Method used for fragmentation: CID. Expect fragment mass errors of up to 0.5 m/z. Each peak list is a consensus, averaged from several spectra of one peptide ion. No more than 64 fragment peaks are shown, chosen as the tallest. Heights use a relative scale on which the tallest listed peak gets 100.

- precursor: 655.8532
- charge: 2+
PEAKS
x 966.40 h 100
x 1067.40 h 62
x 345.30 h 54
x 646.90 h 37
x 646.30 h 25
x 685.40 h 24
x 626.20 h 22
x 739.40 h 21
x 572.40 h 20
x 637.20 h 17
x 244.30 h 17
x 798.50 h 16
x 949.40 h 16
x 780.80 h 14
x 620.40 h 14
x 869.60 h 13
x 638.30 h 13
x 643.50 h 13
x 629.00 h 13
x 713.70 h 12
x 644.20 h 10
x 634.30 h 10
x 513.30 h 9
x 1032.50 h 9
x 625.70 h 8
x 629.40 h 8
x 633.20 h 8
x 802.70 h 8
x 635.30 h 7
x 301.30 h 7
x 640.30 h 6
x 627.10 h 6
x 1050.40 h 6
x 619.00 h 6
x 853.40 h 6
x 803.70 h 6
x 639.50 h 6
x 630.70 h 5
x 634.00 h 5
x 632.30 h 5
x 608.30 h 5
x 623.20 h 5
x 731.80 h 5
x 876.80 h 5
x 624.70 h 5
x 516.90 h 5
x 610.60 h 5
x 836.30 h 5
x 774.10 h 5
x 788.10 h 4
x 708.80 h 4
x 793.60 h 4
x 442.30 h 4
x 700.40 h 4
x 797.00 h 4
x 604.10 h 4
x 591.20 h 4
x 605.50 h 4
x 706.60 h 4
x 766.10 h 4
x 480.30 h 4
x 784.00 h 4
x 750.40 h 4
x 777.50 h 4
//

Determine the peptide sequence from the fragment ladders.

Precursor m/z = 655.8532, charge = 2+, neutral mass = 1309.692 Da.

y ladder as read from the C-terminus, with water plus a proton (19.018) as the base:
y2 244.30: +225.28 = a mass that would fit K/Q + P
y3 345.30: +101.00 = T
y5 572.40: +227.10 = a mass that would fit A + R, or K/Q + V, or L/I + N
y6 685.40: +113.00 = L/I
y7 798.50: +113.10 = L/I
y8 869.60: +71.10 = A
y9 1032.50: +162.90 = Y
Between the last y ion and the whole peptide (MH+): 278.20 = a mass that would fit D + Y, or F + M, or M + M(+15.99)

b ladder from the N-terminus, baseline proton = 1.007:
b ion 442.30: +441.29 = residues left unassigned
b ion 513.30: +71.00 = A
b ion 626.20: +112.90 = L/I
b ion 739.40: +113.20 = L/I
b ion 853.40: +114.00 = N
b ion 966.40: +113.00 = L/I
b ion 1067.40: +101.00 = T
Last b ion to whole peptide (MH+, less water): 225.29 = a mass that would fit K/Q + P

These steps get as far as <gap 278.20>YALLNLT<gap 225.28>, leaving the gaps open. Read L as L or I.

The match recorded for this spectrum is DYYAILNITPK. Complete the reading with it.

278.20 = DY (calculated 278.090)
225.28 = PK (calculated 225.148)
Peptide mass: 1309.692 Da (calculated).

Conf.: 99%
Peak annotations:
b8: 966.40
b9: 1067.40
y3: 345.30
precursor-H2O(2+): 646.90
y6: 685.40
b5: 626.20
b6: 739.40
y5: 572.40
y2: 244.30
y7: 798.50
b8-NH3: 949.40
y8: 869.60
b4: 513.30
y9: 1032.50
b5 M+1: 627.10
b7: 853.40
b5-H2O: 608.30
y9(2+): 516.90
b7-NH3: 836.30
b3: 442.30